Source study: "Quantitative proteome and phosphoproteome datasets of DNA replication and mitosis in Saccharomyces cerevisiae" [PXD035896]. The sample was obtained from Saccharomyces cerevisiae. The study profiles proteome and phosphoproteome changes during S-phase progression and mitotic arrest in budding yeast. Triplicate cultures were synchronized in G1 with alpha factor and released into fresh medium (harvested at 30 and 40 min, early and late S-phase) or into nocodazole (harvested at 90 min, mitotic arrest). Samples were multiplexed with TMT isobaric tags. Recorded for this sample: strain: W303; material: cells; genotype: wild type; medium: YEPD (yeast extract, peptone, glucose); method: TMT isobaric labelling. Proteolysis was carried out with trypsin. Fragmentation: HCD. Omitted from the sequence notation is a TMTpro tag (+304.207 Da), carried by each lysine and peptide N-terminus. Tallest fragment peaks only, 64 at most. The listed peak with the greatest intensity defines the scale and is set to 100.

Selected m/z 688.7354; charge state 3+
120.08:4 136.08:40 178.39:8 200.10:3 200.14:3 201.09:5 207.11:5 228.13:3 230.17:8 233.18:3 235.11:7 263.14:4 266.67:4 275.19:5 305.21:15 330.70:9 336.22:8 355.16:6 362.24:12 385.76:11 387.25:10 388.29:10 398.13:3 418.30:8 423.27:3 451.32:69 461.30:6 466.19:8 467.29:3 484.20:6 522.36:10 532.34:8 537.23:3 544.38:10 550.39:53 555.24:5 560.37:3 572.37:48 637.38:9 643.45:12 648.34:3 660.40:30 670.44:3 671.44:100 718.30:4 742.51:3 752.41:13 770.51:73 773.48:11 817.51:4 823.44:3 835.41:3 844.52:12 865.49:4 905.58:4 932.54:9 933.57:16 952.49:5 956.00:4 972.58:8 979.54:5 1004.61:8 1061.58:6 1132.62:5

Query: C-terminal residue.
Lysine (K)

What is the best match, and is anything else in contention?
INQLAQLNLDDAK
Confidence in the match: very strong
Other possibilities: nothing close

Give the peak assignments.
451.32 [y1], 522.36 [y2], 637.38 [y3], 752.41 [y4], 865.49 [y5], 979.54 [y6], 418.30 [b1], 532.34 [b2], 660.40 [b3], 773.48 [b4], 844.52 [b5], 972.58 [b6], 305.21 [intact tag]

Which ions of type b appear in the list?
b1, b2, b3, b4, b5 and b6.